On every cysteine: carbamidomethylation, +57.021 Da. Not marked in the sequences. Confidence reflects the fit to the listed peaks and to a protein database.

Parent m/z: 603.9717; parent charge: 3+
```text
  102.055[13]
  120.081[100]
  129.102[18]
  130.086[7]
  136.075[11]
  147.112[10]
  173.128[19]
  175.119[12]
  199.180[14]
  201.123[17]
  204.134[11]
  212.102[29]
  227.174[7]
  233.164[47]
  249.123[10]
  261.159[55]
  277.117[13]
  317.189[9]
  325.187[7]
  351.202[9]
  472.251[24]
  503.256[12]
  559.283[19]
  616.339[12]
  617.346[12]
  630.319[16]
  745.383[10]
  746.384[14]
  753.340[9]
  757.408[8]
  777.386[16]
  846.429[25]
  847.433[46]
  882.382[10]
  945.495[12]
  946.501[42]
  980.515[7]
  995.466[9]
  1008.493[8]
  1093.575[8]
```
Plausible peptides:
#1 EKDLATVFEFASPNNK	high, 90%
Mods: none; Formula: C81H124N20O27; Monoisotopic mass: 1808.8945 Da; Error: -0.7 ppm; Backbone bonds with an ion: 7 of 15; Observed mass: 1808.893 Da; Stretches of unproven order: E1-V7, F8-E9, P13-N14
Peak identities: 102.055 a1; 120.081 immonium F; 129.102 y1-H2O; 130.086 y1-NH3; 147.112 y1; 261.159 y2; 472.251 y4; 559.283 y5; 630.319 y6; 757.408 b7; 777.386 y7
Probably co-isolated: LFVTELADAAR (2+, m/z 603.33): 175.119 y1; 503.256 y5; 616.339 y6; 745.383 y7; 846.429 y8; 945.495 y9

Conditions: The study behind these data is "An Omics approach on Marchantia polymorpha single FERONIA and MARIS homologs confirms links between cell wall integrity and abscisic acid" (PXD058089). The specimen is from Marchantia polymorpha. Conditions of this sample: run type: fraction series; material: thallus with rhizoids; pooled conditions: Tak-1, Tak-2, Mpfer-1, Mpmri-1; extract: strong cation exchange fractionation; fraction: SCX fraction 7. Protein digestion was performed with trypsin. Setup: Q Exactive Plus, HCD.